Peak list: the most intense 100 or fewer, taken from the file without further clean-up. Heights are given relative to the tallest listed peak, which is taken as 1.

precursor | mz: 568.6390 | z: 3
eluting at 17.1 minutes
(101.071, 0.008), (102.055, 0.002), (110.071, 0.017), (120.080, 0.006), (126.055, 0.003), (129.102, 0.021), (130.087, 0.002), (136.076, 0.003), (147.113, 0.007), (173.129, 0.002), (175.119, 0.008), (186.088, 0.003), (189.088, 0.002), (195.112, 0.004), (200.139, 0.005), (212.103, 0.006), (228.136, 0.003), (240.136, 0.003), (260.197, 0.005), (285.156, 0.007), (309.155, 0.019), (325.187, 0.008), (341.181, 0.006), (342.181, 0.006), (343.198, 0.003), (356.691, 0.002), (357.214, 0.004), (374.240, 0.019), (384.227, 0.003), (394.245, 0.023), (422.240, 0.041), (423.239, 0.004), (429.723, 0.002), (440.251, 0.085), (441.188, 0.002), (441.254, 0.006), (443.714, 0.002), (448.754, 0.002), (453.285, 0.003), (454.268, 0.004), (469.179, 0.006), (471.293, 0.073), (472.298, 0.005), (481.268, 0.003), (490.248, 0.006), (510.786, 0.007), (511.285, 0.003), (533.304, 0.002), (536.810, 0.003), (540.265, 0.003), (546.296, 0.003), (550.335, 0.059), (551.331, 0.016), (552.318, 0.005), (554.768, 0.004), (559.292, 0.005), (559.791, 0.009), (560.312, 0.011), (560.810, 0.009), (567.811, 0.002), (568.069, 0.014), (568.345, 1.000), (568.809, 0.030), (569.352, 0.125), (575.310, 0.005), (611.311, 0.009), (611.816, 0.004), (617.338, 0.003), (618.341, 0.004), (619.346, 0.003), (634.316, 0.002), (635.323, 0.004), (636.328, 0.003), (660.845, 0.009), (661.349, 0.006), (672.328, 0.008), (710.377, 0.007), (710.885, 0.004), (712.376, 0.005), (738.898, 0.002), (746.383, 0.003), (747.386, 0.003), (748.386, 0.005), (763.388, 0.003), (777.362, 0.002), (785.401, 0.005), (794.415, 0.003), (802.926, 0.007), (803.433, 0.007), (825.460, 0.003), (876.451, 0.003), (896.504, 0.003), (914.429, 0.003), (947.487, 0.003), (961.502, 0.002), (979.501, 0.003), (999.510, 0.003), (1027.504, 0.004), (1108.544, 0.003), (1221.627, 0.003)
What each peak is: 101.071 imm(Q), 102.055 imm(E), 110.071 imm(H), 129.102 a2, 175.119 y1, 285.156 b3, 384.227 b4, 490.248 y8++, 554.768 y9++, 560.312 b11++, 560.810 b11++ isotope, 611.311 y10++, 611.816 y10++ isotope, 660.845 y11++, 661.349 y11++ isotope, 672.328 y5, 710.377 y12++, 710.885 y12++ isotope, 785.401 y6, 794.415 y14-NH3++, 802.926 y14++, 803.433 y14++ isotope, 979.501 y8, 1108.544 y9, 1221.627 y10
ID: VGQVVLEGHISHC(pam)VR
Estimated confidence: leaning, 70%
Neutral mass: 1702.895 Da

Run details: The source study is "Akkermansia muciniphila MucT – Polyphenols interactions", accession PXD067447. Sampled organism(s): Akkermansia muciniphila ATCC BAA-835. Sample conditions: strain: MucT (ATCC BAA-835); material: cells; medium: basal medium; treatment: vehicle control; time: 21 h. Digestion: trypsin. MS instrument: Orbitrap Exploris 480 | fragmentation: HCD.